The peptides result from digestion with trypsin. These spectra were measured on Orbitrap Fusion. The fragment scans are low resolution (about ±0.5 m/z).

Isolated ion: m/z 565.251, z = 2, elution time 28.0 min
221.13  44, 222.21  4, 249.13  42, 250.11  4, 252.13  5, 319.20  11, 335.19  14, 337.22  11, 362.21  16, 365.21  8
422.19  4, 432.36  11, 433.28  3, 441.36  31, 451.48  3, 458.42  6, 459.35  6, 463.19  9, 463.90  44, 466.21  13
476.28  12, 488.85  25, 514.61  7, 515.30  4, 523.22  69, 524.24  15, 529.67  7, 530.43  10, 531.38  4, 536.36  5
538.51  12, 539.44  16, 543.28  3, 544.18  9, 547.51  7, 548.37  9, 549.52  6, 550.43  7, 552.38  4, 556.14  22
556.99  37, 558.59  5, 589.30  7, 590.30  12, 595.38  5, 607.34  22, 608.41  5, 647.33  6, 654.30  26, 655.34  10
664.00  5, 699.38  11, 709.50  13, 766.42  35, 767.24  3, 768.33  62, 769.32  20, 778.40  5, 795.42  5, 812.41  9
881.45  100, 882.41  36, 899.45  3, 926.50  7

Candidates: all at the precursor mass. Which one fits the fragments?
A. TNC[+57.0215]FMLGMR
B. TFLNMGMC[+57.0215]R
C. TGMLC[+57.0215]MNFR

TFLNMGMC[+57.0215]R, listed as B.

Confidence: 99%
Assigned peaks: 881.45 [y7]; 523.22 [y4]; 768.33 [y6]; 221.13 [a2]; 249.13 [b2]; 882.41 [y7 isotope]; 441.36 [y7^2]; 654.30 [y5]; 556.14 [p-H2O^2]; 607.34 [b5]; 769.32 [y6 isotope]; 362.21 [b3]; 524.24 [y4 isotope]; 335.19 [y2]; 466.21 [y3]; 476.28 [b4]; 590.30 [b5-NH3]; 655.34 [y5 isotope]; 589.30 [b5-H2O]; 459.35 [b4-NH3]; 647.33 [b6-NH3]; 795.42 [b7]; 778.40 [b7-NH3]; 608.41 [b5 isotope]